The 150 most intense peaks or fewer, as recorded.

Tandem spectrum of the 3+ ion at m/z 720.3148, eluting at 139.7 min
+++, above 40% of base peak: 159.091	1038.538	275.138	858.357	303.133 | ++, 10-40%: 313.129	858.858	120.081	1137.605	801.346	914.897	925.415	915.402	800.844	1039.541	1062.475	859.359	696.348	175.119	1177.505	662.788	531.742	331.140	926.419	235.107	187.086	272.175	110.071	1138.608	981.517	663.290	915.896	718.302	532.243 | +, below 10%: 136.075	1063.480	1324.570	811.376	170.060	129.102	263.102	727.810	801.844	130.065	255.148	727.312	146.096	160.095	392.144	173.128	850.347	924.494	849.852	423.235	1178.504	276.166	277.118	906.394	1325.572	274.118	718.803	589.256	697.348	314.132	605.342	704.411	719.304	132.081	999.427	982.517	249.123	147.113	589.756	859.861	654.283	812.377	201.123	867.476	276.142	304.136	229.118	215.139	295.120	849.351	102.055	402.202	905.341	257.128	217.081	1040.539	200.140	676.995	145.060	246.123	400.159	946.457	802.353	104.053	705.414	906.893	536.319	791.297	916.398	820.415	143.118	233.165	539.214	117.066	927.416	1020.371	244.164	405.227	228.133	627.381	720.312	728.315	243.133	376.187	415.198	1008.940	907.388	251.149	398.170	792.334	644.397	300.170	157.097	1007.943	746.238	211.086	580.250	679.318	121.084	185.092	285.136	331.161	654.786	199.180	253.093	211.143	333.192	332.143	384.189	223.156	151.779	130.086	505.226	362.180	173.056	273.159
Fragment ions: none
What it could be: unidentified

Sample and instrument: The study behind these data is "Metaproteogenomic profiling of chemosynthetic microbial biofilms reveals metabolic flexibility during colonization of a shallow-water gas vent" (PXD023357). Enzymatic digestion was performed using trypsin.